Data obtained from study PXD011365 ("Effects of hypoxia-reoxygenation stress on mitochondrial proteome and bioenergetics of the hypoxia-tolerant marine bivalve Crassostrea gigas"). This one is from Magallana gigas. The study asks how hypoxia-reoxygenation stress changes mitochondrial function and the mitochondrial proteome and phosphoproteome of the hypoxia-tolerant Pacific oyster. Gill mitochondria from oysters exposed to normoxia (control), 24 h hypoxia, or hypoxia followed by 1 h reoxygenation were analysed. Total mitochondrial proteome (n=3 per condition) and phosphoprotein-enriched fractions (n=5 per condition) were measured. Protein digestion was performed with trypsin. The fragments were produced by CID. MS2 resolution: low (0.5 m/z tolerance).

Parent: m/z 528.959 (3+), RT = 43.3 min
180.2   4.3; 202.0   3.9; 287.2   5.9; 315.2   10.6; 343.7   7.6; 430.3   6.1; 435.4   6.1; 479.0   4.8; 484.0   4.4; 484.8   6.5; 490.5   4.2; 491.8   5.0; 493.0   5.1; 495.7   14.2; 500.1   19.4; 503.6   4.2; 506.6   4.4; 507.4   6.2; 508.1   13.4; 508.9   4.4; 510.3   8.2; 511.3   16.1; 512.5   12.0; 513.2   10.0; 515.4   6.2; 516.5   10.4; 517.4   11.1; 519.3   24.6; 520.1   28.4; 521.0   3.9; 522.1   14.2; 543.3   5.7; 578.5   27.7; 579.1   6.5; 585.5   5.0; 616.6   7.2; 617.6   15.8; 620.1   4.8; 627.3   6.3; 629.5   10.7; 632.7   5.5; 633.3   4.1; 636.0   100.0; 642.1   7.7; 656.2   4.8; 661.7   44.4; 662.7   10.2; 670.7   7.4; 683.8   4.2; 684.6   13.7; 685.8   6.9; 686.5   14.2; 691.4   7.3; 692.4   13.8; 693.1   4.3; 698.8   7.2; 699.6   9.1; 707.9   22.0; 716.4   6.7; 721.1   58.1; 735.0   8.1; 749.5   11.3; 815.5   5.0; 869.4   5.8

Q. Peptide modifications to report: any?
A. No, nothing to report.

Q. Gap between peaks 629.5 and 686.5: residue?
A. The step is 57.0; glycine (G) has residue mass 57.0 and matches it.

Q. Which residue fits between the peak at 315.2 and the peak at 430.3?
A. Taking the difference yields 115.1, in agreement with aspartate (D), residue mass 115.0.

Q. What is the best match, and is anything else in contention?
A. SGGLDIKVEGPNSIAK, probability 0.99

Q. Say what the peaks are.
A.
b3 202.0
b4 315.2
b5 430.3
b10++ 479.0
y15+++ 500.1
y10++ 522.1
b6 543.3
y11++ 578.5
y6 629.5
y12++ 636.0
b14++ 684.6
y7 686.5
y13++ 692.4
y14++ 721.1
y15++ 749.5
y8 815.5

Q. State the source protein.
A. Filamin-B (A0A8W8IRX2), residues 382 to 397 (not unique: other genes encoding it, 1).

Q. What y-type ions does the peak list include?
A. y6, y7, y8, y10, y11, y12, y13, y14 and y15.

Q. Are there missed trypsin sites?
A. Yes; the enzyme missed 1, after K7.